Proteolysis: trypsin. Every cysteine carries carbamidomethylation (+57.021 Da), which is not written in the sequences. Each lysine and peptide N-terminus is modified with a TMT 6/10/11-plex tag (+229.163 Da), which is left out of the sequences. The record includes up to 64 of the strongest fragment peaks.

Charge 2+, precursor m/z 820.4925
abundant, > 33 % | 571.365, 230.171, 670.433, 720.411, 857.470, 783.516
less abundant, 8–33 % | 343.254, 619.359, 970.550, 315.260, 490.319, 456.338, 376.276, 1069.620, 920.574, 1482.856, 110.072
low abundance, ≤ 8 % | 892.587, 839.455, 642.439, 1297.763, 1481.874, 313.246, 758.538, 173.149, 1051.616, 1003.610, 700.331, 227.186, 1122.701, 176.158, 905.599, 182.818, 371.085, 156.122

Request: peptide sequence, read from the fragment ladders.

Precursor neutral mass is 1638.970 Da (m/z 820.4925, charge state 2+).

The y-ion series, read from the C-terminus, with a start of 19.018 (water plus a proton):
y1 376.276: +357.258 = K(+229.16)
y2 490.319: +114.043 = N
y3 619.359: +129.040 = E
y4 720.411: +101.052 = T
y5 857.470: +137.059 = H
y6 970.550: +113.080 = L/I
y7 1069.620: +99.070 = V
Last y -> MH+ (whole peptide): 570.36 = residues left unassigned

The b-ion series, read from the N-terminus, with a start of 1.007 (one proton):
b1 343.254: +342.247 = L/I with the terminal +229.16
b2 456.338: +113.084 = L/I
b3 571.365: +115.027 = D
b4 670.433: +99.068 = V
b5 783.516: +113.083 = L/I
b6 920.574: +137.058 = H

Assigned peptide LLDVIHTENK, theoretical mass 1638.971 Da. Telling L from I takes more than these masses.

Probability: 99%
Assignments: {"imm H": 110.072, "whole tag": 230.171, "a1": 315.260, "b1": 343.254, "y1": 376.276, "b2": 456.338, "y2": 490.319, "b3": 571.365, "y3": 619.359, "a4": 642.439, "b4": 670.433, "y4": 720.411, "b5": 783.516, "y5-H2O": 839.455, "y5": 857.470, "a6": 892.587, "b6": 920.574, "y6": 970.550, "b7-H2O": 1003.610, "y7-H2O": 1051.616, "y7": 1069.620}